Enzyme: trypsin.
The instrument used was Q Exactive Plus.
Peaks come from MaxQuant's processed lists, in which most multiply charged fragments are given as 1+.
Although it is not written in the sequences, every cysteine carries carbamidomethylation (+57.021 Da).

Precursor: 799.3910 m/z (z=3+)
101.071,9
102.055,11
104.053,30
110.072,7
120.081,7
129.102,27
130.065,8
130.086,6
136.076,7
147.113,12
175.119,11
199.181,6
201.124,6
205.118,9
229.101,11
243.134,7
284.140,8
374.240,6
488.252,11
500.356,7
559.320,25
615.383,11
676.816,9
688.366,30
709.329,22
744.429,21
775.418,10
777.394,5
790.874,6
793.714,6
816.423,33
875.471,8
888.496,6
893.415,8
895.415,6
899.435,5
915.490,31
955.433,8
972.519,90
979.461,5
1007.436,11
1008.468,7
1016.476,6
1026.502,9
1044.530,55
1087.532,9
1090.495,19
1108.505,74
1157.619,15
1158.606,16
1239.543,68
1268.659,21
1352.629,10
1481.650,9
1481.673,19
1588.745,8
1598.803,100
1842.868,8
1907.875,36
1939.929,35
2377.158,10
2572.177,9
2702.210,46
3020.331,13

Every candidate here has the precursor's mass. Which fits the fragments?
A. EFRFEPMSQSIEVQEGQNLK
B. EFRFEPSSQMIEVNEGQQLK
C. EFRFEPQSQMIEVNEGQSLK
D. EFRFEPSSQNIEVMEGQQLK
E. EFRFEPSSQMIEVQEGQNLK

Best fit: E
b and y ions matched in the spectrum: 14 for A, 13 for B, 2 for C, 4 for D and 16 for E.

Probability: 0.99
Matched peaks: y1 = 147.113, y3 = 374.240, y5 = 559.320, y6 = 688.366, y7 = 816.423, y8 = 915.490, y9 = 1044.530, y10 = 1157.619, b5 = 709.329, b7 = 893.415, b9 = 1108.505, b10 = 1239.543, b11 = 1352.629, b11++ = 676.816, b12 = 1481.673, b13++ = 790.874, y1-H2O = 129.102, y1-NH3 = 130.086, b9-H2O = 1090.495, a1 = 102.055, precursor-NH3+++ = 793.714, int. IE = 243.134, imm. Q = 101.071, imm. M = 104.053, imm. F = 120.081